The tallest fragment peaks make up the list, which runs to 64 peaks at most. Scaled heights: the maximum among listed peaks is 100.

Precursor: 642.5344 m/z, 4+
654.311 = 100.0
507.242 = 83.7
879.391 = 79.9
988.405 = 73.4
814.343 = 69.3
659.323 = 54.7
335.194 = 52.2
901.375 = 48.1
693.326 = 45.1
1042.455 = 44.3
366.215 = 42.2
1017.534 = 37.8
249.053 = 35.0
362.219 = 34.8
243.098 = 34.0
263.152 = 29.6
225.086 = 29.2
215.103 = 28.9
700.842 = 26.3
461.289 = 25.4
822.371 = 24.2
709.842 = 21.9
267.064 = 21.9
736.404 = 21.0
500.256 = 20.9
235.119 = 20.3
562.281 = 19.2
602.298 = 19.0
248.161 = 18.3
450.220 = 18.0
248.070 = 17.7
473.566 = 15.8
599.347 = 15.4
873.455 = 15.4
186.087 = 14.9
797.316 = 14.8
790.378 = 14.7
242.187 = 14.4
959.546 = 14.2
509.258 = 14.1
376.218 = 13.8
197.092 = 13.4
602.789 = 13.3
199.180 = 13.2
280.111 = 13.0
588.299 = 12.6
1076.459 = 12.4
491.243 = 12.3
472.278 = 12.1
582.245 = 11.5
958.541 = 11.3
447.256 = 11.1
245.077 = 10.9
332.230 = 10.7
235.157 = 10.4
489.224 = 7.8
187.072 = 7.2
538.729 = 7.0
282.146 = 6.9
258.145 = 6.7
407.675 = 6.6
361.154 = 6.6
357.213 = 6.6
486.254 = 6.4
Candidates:
#1 LKDELHHSGWNTC[Carbamidomethyl]SSC[Carbamidomethyl]FGDSTK isolated at M+1 | 0.90
Molecular formula: C107H160N32O38S2; Share of listed intensity explained: 50%; Bond coverage: 18 of 21; Organism: Homo sapiens; Precursor neutral mass: 2566.108 Da (M+1 peak)
Identified fragments:
654.311 = 100.0 y6
507.242 = 83.7 y5
879.391 = 79.9 ?
988.405 = 73.4 y9
814.343 = 69.3 y7
659.323 = 54.7 b11++
335.194 = 52.2 y3
901.375 = 48.1 y8
693.326 = 45.1 ?
1042.455 = 44.3 ?
366.215 = 42.2 ?
1017.534 = 37.8 ?
249.053 = 35.0 ?
362.219 = 34.8 ?
243.098 = 34.0 ?
263.152 = 29.6 ?
225.086 = 29.2 ?
215.103 = 28.9 ?
700.842 = 26.3 b12-H2O++
461.289 = 25.4 ?
822.371 = 24.2 ?
709.842 = 21.9 b12++
267.064 = 21.9 ?
736.404 = 21.0 b6
500.256 = 20.9 b9-H2O++
235.119 = 20.3 b4-NH3++
562.281 = 19.2 ?
602.298 = 19.0 b10++
248.161 = 18.3 y2
450.220 = 18.0 y4
248.070 = 17.7 internal-C[Carbamidomethyl]S
473.566 = 15.8 b12+++
599.347 = 15.4 b5
873.455 = 15.4 b7
186.087 = 14.9 ?
797.316 = 14.8 y7-NH3
790.378 = 14.7 ?
242.187 = 14.4 b2
959.546 = 14.2 ?
509.258 = 14.1 b9++
376.218 = 13.8 ?
197.092 = 13.4 ?
602.789 = 13.3 ?
199.180 = 13.2 ?
280.111 = 13.0 ?
588.299 = 12.6 ?
1076.459 = 12.4 ?
491.243 = 12.3 ?
472.278 = 12.1 ?
582.245 = 11.5 ?
958.541 = 11.3 ?
447.256 = 11.1 ?
245.077 = 10.9 internal-DE
332.230 = 10.7 ?
235.157 = 10.4 ?
489.224 = 7.8 ?
187.072 = 7.2 ?
538.729 = 7.0 ?
282.146 = 6.9 ?
258.145 = 6.7 ?
407.675 = 6.6 y7++
361.154 = 6.6 ?
357.213 = 6.6 b3
486.254 = 6.4 b4

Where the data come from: Organism: Homo sapiens. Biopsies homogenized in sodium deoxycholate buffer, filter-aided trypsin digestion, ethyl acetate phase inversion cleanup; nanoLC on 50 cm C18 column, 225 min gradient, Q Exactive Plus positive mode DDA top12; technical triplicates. Sample conditions: material: colon mucosa biopsy; clinical group: rheumatoid arthritis, gastrointestinal healthy; method: label-free LC-MS/MS, Q Exactive Plus, positive DDA. Peptides were fragmented with HCD.